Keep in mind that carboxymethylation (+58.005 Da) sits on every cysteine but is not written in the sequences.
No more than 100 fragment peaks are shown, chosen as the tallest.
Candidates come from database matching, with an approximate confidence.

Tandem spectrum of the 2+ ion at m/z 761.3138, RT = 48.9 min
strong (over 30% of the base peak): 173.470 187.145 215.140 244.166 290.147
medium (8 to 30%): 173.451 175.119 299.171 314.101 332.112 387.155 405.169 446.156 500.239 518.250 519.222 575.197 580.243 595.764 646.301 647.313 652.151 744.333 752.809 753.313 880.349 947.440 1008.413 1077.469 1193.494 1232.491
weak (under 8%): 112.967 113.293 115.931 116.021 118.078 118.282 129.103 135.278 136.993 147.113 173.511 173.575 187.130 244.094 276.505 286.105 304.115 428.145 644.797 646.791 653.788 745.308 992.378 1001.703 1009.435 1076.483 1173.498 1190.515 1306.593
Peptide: [Formyl]-SDTNEWNKNDDR [80%] or S[Formyl]DTNEWNKNDDR [5%]
Localization is not certain.
Protein match: Ankycorbin (RAI14, Q9P0K7)
Position in protein: 11-22
Taxon: Homo sapiens
Annotation (best match): 175.119 y1, 290.147 y2, 405.169 y3, 519.222 y4, 647.313 y5, 947.440 y7, 1076.483 y8, 1190.515 y9, 595.764 y9++, 332.112 b3, 446.156 b4, 575.197 b5, 1232.491 b10, 744.333 y6-NH3, 1173.498 y9-NH3, 314.101 b3-H2O, 428.145 b4-H2O, 304.115 a3, 752.809 p-NH3++, 753.313 p-NH3++ 13C

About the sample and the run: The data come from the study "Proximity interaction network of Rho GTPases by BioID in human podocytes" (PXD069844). The sample was taken from Homo sapiens. Sample conditions: material: immortalized podocytes, streptavidin pulldown; treatment: BioID bait Cdc42; genotype: wild type. The peptides result from digestion with trypsin. Instrument for these spectra: Orbitrap Fusion.